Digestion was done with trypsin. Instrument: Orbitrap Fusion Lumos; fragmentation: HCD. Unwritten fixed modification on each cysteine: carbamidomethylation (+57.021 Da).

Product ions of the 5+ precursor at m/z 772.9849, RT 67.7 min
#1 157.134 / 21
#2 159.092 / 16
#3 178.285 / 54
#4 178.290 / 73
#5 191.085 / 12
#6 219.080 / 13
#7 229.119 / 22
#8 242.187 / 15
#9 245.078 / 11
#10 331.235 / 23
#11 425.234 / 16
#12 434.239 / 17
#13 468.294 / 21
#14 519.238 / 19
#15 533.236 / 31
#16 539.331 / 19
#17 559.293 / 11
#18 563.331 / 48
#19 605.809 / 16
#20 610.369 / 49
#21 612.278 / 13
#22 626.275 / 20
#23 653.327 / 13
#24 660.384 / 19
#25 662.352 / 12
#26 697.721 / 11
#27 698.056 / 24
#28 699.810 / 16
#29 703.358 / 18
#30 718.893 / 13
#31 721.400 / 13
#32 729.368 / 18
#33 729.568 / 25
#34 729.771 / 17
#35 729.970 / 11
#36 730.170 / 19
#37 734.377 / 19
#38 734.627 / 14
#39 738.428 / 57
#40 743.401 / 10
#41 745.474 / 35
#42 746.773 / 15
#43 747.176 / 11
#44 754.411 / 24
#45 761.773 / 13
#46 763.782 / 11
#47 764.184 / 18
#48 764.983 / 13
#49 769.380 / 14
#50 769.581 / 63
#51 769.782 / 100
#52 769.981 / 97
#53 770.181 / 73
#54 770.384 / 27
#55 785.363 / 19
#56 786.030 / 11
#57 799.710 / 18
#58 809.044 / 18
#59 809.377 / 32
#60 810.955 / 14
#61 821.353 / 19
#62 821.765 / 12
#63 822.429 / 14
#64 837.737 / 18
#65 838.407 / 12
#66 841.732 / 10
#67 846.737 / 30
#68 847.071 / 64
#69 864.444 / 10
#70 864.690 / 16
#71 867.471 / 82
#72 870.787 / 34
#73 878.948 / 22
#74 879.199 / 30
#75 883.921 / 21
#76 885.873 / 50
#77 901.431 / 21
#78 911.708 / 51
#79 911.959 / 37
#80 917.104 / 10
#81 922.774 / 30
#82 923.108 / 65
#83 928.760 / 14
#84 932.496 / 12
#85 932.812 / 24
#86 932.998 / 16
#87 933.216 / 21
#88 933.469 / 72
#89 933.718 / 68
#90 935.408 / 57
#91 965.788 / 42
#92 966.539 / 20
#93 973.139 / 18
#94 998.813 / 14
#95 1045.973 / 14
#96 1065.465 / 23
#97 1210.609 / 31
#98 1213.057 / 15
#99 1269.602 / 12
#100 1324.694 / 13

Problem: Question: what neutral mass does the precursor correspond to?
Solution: 3859.888 Da = 5 × (m/z − 1.00728).

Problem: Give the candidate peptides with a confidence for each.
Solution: MSMGHEVVGHWFNEEVKENLALLDEVEQAAHALK
Match confidence: 0.99

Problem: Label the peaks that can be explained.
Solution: 159.09 is Imm-W | 191.09 is a2 | 219.08 is b2 | 242.19 is y2-H2O | 331.24 is y3 | 425.23 is y8-H2O++ | 434.24 is y8++ | 468.29 is y4 | 533.24 is b10++ | 539.33 is y5 | 605.81 is y11++ | 610.37 is y6 | 626.28 is b11++ | 662.35 is y12++ | 697.72 is y19+++ | 698.06 is y19+++ isotope | 699.81 is b12++ | 718.89 is y13++ | 721.40 is y7-NH3 | 729.37 is y32^5 | 729.57 is y32^5 isotope | 729.77 is y32^5 2nd isotope | 729.97 is y32^5 3rd isotope | 738.43 is y7 | 746.77 is y33^5 | 754.41 is y14++ | 769.38 is precursor-H2O^5 | 769.58 is precursor-NH3^5 | 769.78 is precursor-NH3^5 isotope | 769.98 is precursor-NH3^5 2nd isotope | 770.18 is precursor-NH3^5 3rd isotope | 785.36 is b20+++ | 809.04 is b21+++ | 809.38 is b21+++ isotope | 810.96 is y15++ | 821.35 is b14++ | 821.77 is y22+++ | 846.74 is b22+++ | 847.07 is b22+++ isotope | 867.47 is y8 | 870.79 is y23+++ | 885.87 is b15++ | 922.77 is b24+++ | 923.11 is b24+++ isotope | 932.50 is y17++ | 932.81 is y24+++ | 933.00 is y17++ isotope | 935.41 is b16++ | 965.79 is b25+++ | 966.54 is y9 | 998.81 is b26+++ | 1065.47 is b10 | 1210.61 is y11 | 1213.06 is b21++ | 1269.60 is b22++